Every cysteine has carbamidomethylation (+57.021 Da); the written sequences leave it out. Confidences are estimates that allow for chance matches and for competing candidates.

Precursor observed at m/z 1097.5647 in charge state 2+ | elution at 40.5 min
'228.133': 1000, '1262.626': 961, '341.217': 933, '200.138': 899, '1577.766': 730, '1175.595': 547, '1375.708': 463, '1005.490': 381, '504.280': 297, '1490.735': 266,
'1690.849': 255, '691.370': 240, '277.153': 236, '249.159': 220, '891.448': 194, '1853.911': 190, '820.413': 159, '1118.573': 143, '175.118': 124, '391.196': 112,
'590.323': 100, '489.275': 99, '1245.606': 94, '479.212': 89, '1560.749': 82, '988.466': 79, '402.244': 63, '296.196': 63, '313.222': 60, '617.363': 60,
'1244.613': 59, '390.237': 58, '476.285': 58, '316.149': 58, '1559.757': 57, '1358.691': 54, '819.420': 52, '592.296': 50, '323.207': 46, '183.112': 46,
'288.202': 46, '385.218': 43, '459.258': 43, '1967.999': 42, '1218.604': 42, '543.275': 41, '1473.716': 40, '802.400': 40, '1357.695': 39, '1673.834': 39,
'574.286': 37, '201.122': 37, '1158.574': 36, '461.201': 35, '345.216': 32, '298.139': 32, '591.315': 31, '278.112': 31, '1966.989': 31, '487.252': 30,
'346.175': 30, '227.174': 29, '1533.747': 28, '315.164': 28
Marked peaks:
mz,ion
175.118,y1
183.112,internal IS-H2O
200.138,a2
201.122,internal IS
227.174,internal II
228.133,b2
249.159,internal IY-CO
277.153,internal IY
288.202,y2
298.139,internal ISD-H2O
313.222,a3
315.164,internal SNL
316.149,internal ISD
323.207,b3-H2O
341.217,b3
385.218,y3-NH3
390.237,internal IIY
402.244,y3
476.285,a4
479.212,internal YISD
487.252,b4-NH3
489.275,y4
504.280,b4
590.323,y5
617.363,b5
691.370,y6
802.400,b7-NH3
819.420,b7
820.413,y7
891.448,y8
988.466,y9-NH3
1005.490,y9
1118.573,y10
1158.574,y11-NH3
1175.595,y11
1244.613,y12-H2O
1245.606,y12-NH3
1262.626,y12
1357.695,b13-NH3
1358.691,y13-NH3
1375.708,y13
1473.716,y14-NH3
1490.735,y14
1559.757,y15-H2O
1560.749,y15-NH3
1577.766,y15
1673.834,y16-NH3
1690.849,y16
1853.911,y17
1966.989,y18
1967.999,y18 M+1
Peptide: NIIYISDISGLNAETTSNLR
Confidence: high
Chemical formula: C94H156N26O34
Mass error: -5.9 ppm
Matched intensity: 95%
Bonds covered: 18 of 19
Protein: Large ribosomal subunit protein uL10 (rplJ, A5FIJ1)
Location: 21-40
Species: Flavobacterium johnsoniae
Precursor neutral mass: 2193.115 Da
Specificity: one end was not made by the enzyme
Order not fixed by the main ion series: N1-I2

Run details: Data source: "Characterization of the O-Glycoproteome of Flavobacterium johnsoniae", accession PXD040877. The sample derives from Flavobacterium johnsoniae UW101. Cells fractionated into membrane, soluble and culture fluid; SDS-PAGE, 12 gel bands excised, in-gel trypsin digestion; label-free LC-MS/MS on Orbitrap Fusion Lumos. Conditions of this sample: strain: UW101; material: soluble fraction; extract: SDS-PAGE gel bands, trypsin digest. Enzyme used for proteolysis: trypsin. These spectra were measured on Orbitrap Fusion Lumos.